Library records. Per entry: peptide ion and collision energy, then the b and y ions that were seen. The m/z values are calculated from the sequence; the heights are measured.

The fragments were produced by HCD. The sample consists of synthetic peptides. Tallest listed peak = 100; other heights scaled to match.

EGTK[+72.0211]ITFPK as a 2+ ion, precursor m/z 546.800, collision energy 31
147.113	43	y1
187.071	4	b2
244.166	100	y2
288.119	3	b3
391.234	30	y3
403.245	3	y6++
453.768	5	y7++
488.235	3	b4
492.282	39	y4
605.366	36	y5
702.367	3	b6
805.482	13	y6
906.529	5	y7
946.488	1	b8
963.551	5	y8

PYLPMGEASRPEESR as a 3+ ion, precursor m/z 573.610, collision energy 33
175.119	5	y1
261.123	39	b2
262.151	12	y2
374.207	5	b3
387.199	1	y6++
391.194	3	y3
466.233	4	y8++
471.260	1	b4
530.755	1	y9++
559.265	6	y10++
617.289	3	y5
624.786	7	y11++
673.312	100	y12++
729.340	1	b13++
729.854	32	y13++
811.386	19	y14++
931.459	1	y8

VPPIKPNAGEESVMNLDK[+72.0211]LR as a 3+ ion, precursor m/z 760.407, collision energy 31
175.119	52	y1
197.128	71	b2
288.203	26	y2
294.181	3	b3
358.719	3	y5++
407.265	7	b4
409.250	2	b8++
481.260	10	y7++
488.319	19	y3
530.795	4	y8++
566.803	2	b11++
603.346	34	y4
610.320	6	b12++
716.430	29	y5
767.383	2	y13++
817.493	14	b8
830.473	62	y6
838.937	8	b16++
872.930	15	y15++
874.515	2	b9
936.978	25	y16++
961.514	100	y7
996.509	3	b18++
1003.557	7	b10
1042.046	38	y18++
1060.582	4	y8
1090.573	10	y19++
1132.600	11	b11
1147.614	12	y9
1219.632	6	b12
1276.657	16	y10
1318.700	5	b13
1405.699	3	y11
1462.721	6	y12
1647.801	8	y14
1744.853	5	y15

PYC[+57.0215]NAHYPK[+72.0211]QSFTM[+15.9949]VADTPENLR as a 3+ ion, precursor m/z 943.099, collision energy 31
175.119	33	y1
261.123	5	b2
288.203	6	y2
402.246	8	y3
453.682	3	b7++
458.230	5	y8++
507.764	3	y9++
531.289	2	y4
535.197	5	b4
606.234	2	b5
628.341	14	y5
709.812	1	b11++
729.389	22	y6
844.416	100	y7
906.356	5	b7
956.921	8	b15++
961.470	1	y16++
992.440	1	b16++
1014.521	12	y9
1161.557	5	y10
1624.764	2	y14

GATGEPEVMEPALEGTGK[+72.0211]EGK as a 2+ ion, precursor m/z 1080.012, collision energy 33
129.066	5	b2
147.113	20	y1
204.134	4	y2
230.114	7	b3
333.177	4	y3
416.178	8	b5
533.293	5	y4
590.314	19	y5
691.362	8	y6
741.341	4	b8
748.384	39	y7
877.426	18	y8
990.510	12	y9
1061.547	4	y10
1158.600	100	y11
1169.514	5	b12
1287.643	16	y12
1418.683	22	y13
1517.752	9	y14
1569.710	28	b16
1743.847	21	y16

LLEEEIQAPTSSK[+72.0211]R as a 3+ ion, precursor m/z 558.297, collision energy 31
175.119	45	y1
227.175	33	b2
275.153	3	y4++
325.677	1	y5++
356.218	10	b3
374.203	92	y6++
409.722	8	y7++
462.267	9	y3
485.261	14	b4
549.299	56	y4
614.303	46	b5
650.347	40	y5
727.387	17	b6
747.400	100	y6
818.437	41	y7
926.483	8	b8
946.495	10	y8
1059.579	2	y9

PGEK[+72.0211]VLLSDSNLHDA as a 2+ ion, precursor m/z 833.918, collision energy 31
155.081	19	b2
205.082	2	y2
284.124	33	b3
342.141	65	y3
405.242	3	b7++
455.225	7	y4
484.240	100	b4
569.268	4	y5
583.309	57	b5
592.301	2	y11++
656.300	15	y6
663.351	2	b12++
692.359	8	y12++
696.393	33	b6
731.880	7	b13++
756.881	3	y13++
771.327	9	y7
785.391	2	y14++
789.394	14	b14++
809.477	13	b7
858.359	29	y8
896.509	3	b8
971.443	15	y9
1011.536	3	b9
1084.527	10	y10
1183.595	2	y11
1212.611	1	b11

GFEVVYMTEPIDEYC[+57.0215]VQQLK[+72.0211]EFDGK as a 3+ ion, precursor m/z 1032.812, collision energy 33
147.113	39	y1
204.134	51	y2
205.097	80	b2
319.161	34	y3
334.140	100	b3
433.208	49	b4
466.230	44	y4
532.277	31	b5
595.272	45	y5
795.388	78	y6
908.472	57	y7
1036.531	14	y8
1164.589	30	y9
1263.658	17	y10
1423.689	46	y11

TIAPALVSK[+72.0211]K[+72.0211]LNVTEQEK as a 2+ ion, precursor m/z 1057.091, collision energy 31
147.113	45	y1
215.139	69	b2
276.155	34	y2
286.176	24	b3
383.229	14	b4
404.214	14	y3
454.266	25	b5
533.257	31	y4
567.350	18	b6
580.812	6	y9++
634.304	63	y5
666.419	13	b7
733.373	13	y6
740.443	3	b13++
753.451	11	b8
847.416	51	y7
865.980	3	y14++
914.507	100	y15++
950.025	30	y16++
953.567	11	b9
960.500	71	y8
1153.683	4	b10
1266.767	10	b11
1360.732	19	y10
1447.764	78	y11
1479.878	3	b13
1546.832	47	y12
1659.916	5	y13
1730.953	11	y14
1828.006	4	y15
1899.043	2	y16

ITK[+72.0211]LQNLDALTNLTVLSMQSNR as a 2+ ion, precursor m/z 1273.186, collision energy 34
175.119	37	y1
215.139	9	b2
289.162	16	y2
376.194	27	y3
415.255	60	b3
504.252	36	y4
528.339	20	b4
635.293	37	y5
722.325	100	y6
770.441	19	b6
835.409	82	y7
883.525	12	b7
934.477	48	y8
1035.525	56	y9
1148.609	32	y10
1262.652	70	y11
1363.700	96	y12
1476.784	47	y13
1547.821	68	y14
1662.848	92	y15
1775.932	27	y16
1889.975	24	y17

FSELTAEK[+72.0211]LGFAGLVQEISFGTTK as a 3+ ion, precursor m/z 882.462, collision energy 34
147.113	21	y1
235.108	15	b2
248.160	17	y2
349.208	25	y3
364.150	20	b3
406.230	47	y4
477.234	15	b4
553.298	49	y5
555.295	4	y10++
574.795	7	b10++
578.282	9	b5
640.330	100	y6
649.319	12	b6
753.414	54	y7
778.362	12	b7
978.478	22	b8
1003.528	5	b18++
1010.515	87	y9
1091.562	12	b9
1109.584	62	y10
1148.583	24	b10
1199.612	4	b22++
1279.689	40	y12
1350.726	18	y13
1423.710	8	b13
1554.816	12	y15